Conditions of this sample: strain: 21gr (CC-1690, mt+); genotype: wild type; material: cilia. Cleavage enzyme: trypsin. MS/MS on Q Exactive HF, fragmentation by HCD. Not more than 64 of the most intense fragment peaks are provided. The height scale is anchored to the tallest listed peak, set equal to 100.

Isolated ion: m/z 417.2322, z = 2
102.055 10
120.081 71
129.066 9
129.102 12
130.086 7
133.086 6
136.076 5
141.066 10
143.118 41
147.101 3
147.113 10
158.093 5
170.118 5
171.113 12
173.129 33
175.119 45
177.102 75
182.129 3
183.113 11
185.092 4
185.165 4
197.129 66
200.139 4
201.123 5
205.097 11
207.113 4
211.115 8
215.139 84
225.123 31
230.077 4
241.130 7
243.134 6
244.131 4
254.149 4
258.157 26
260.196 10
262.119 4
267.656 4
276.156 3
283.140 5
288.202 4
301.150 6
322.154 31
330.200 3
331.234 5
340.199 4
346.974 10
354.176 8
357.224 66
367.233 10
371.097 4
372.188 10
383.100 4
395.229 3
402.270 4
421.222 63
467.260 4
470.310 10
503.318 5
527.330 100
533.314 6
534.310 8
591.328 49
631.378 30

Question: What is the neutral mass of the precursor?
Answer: The value is 832.450 Da, the product of (m/z − 1.00728) and 2.

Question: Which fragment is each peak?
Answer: 175.119 (y1), 322.154 (y2), 421.222 (y3), 534.310 (y4), 267.656 (y4^2), 591.328 (y5), 243.134 (b2), 158.093 (y1-NH3), 258.157 (y2-CH4SO), 357.224 (y3-CH4SO), 470.310 (y4-CH4SO), 527.330 (y5-CH4SO), 225.123 (b2-H2O), 395.229 (b4-H2O), 102.055 (a1), 215.139 (a2)

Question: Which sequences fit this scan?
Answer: ELGLVM[+15.9949]R
Match probability: 99%

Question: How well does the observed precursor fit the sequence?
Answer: +2.6 ppm, based on a calculated m/z of 417.2311.